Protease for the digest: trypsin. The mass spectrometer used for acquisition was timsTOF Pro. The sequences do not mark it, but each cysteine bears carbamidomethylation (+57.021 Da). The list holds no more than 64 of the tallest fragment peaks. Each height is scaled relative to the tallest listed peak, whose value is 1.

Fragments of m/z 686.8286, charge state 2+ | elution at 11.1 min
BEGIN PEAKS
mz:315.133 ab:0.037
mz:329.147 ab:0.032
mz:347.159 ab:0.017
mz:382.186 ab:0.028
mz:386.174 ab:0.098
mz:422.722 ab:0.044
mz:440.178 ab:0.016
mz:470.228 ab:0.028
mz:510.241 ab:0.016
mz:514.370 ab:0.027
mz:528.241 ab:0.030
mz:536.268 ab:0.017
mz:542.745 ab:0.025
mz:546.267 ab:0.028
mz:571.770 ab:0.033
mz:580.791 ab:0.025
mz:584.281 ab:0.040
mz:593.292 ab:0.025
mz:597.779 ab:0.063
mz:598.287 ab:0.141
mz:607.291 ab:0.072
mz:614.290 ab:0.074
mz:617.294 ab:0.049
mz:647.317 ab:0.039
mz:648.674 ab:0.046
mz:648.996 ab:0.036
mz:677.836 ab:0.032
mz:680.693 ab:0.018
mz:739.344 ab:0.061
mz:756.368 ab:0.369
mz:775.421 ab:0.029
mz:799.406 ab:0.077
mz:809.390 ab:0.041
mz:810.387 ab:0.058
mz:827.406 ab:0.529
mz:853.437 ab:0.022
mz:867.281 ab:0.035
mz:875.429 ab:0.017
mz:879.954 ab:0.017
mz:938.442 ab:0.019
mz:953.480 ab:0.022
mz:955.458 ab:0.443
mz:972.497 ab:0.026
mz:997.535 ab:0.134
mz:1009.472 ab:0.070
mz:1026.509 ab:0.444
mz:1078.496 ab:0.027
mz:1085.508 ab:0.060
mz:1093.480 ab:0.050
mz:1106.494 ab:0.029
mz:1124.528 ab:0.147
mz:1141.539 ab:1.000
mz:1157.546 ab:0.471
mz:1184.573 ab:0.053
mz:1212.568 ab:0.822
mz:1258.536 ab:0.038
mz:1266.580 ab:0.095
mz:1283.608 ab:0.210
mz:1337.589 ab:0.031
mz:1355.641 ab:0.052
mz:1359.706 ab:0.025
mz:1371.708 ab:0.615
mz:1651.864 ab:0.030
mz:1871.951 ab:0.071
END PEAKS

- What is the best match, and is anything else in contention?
  QDRVDAAAQADAAA 99%

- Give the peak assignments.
  347.16: y4, 617.29: y7, 614.29: b5, 756.37: b7, 827.41: b8, 955.46: b9, 1026.51: b10, 1141.54: b11, 1212.57: b12, 1283.61: b13, 329.15: y4-H2O, 528.24: y6-H2O, 382.19: b3-H2O, 739.34: b7-NH3, 809.39: b8-H2O, 810.39: b8-NH3, 938.44: b9-NH3, 1009.47: b10-NH3, 597.78: b12-H2O++, 1266.58: b13-NH3, 799.41: a8, 1184.57: a12, 315.13: internal-QAD

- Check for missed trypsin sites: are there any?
  1 altogether: after R3.

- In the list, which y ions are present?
  y4 and y7.

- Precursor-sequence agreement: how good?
  m/z calculated: 686.8262. Resulting error: +3.5 ppm.